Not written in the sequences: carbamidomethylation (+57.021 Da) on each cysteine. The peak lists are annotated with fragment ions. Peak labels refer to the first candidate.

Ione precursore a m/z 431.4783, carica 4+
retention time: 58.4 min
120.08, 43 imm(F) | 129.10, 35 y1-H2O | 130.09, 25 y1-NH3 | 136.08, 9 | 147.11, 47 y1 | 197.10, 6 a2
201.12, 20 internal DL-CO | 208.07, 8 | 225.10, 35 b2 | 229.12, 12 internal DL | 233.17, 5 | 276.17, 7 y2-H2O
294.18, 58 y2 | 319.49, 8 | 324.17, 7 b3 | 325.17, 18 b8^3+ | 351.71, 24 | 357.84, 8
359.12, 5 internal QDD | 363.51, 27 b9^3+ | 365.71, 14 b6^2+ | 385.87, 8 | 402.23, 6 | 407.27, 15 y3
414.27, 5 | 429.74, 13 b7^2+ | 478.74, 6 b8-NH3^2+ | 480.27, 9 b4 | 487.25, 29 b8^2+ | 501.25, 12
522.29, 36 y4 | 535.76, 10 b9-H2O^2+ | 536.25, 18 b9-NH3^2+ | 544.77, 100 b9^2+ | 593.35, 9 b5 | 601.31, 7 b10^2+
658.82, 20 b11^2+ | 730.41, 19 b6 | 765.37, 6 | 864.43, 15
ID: SHVRLHQDDLDIFK, probability 0.99
Modifications: none
Molecular formula: C76H119N23O23
Mass error: -0.5 ppm
Explained intensity: 85%
Bonds covered: 12 of 13
Protein match: Gastrula zinc finger protein xFG20-1-like isoform X2 (LOC113505463, A0A7E5WUL1)
Protein positions: 523-536
Order not shown by the fragments: S1-H2

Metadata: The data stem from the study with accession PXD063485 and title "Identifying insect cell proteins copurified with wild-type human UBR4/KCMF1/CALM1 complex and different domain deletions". Sample organism: Trichoplusia ni. Recorded for this sample: strain: High Five cells; material: purified recombinant human UBR4/KCMF1/CALM1 complex with copurified insect proteins; extract: HisTrap affinity and size-exclusion purification. Enzymatic digestion was performed using trypsin. Recorded with HCD fragmentation (instrument: Orbitrap Exploris 480).